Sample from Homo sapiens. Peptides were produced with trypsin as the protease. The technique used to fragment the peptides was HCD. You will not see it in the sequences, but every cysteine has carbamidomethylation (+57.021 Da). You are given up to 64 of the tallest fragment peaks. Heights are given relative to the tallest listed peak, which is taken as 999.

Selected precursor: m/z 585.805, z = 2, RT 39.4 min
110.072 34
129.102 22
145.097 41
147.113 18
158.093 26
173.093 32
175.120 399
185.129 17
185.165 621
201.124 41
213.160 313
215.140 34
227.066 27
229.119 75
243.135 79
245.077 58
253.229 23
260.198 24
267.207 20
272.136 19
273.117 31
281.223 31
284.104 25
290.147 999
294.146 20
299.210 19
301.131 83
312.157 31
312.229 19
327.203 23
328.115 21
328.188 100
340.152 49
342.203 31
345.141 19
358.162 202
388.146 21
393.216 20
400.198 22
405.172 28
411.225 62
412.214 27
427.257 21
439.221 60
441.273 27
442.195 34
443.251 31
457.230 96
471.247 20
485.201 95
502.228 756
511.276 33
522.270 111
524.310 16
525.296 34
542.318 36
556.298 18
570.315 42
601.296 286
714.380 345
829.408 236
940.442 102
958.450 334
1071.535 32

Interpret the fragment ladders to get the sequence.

Precursor m/z 585.805 at 2+ works out to 1169.595 Da neutral mass.

From the C-terminus, the y series, with water plus one proton (19.018) as its origin:
y1 175.120: +156.102 = R
y2 290.147: +115.027 = D
y3 405.172: +115.025 = D
y4 502.228: +97.056 = P
y5 601.296: +99.068 = V
y6 714.380: +113.084 = L/I
y7 829.408: +115.028 = D
y8 958.450: +129.042 = a mass that would fit E
y9 1071.535: +113.085 = L/I
Difference between MH+ and the last y ion: 99.07 = V

The b ions, taken from the N-terminus, build up from a proton (1.007):
b2 213.160: +212.153 = a mass that would fit L/I + V
b3 342.203: +129.043 = a mass that would fit E
b4 457.230: +115.027 = D
b5 570.315: +113.085 = L/I

Sequence with mass gaps: VL[gap 129.043]DLVPDDR. Read L as L or I.

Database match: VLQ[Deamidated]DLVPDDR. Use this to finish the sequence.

129.043: Q[Deamidated], 129.043 by calculation
The whole peptide comes to 1169.593 Da, against 1169.595 measured.

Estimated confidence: 99%
Peak labels: 175.120 [y1] | 290.147 [y2] | 405.172 [y3] | 502.228 [y4] | 601.296 [y5] | 714.380 [y6] | 829.408 [y7] | 958.450 [y8] | 1071.535 [y9] | 213.160 [b2] | 342.203 [b3] | 457.230 [b4] | 570.315 [b5] | 158.093 [y1-NH3] | 272.136 [y2-H2O] | 273.117 [y2-NH3] | 388.146 [y3-NH3] | 485.201 [y4-NH3] | 940.442 [y8-H2O] | 439.221 [b4-H2O] | 185.165 [a2] | 542.318 [a5] | 201.124 [int. DL-CO] | 215.140 [int. LQ[Deamidated]-CO] | 229.119 [int. DL] | 243.135 [int. LQ[Deamidated]] | 245.077 [int. Q[Deamidated]D] | 312.157 [int. VPD] | 328.115 [int. PDD] | 328.188 [int. DLV] | 358.162 [int. LQ[Deamidated]D] | 471.247 [int. LQ[Deamidated]DL]